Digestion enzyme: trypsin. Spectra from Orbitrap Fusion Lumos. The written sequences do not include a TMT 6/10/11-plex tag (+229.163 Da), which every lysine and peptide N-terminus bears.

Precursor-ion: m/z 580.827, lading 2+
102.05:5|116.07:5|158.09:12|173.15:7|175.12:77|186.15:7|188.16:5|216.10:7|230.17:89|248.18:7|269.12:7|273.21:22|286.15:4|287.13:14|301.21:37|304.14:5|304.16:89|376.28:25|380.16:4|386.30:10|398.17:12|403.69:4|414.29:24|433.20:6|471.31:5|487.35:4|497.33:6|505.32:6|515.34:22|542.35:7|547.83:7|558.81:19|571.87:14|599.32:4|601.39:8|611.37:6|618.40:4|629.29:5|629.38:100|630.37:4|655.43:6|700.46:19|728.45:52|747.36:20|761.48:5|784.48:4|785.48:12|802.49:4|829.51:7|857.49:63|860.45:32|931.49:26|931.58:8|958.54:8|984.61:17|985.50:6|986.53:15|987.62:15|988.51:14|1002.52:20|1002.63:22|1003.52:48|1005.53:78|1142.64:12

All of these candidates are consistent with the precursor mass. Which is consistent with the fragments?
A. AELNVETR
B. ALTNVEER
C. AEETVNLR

The answer is B.

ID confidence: 99%
Assigned peaks:
b4: 629.38
y2: 304.16
cleaved tag: 230.17
y1: 175.12
b6: 857.49
b5: 728.45
b1: 301.21
y7: 860.45
b2: 414.29
b3: 515.34
a1: 273.21
y6: 747.36
a5: 700.46
b7: 986.53
y2-NH3: 287.13
y1-NH3: 158.09
a2: 386.30
a7: 958.54
a4: 601.39
internal TN: 216.10
b3-H2O: 497.33
b4-H2O: 611.37
y3: 433.20
y5-NH3: 629.29
imm. E: 102.05
y2-H2O: 286.15
a3: 487.35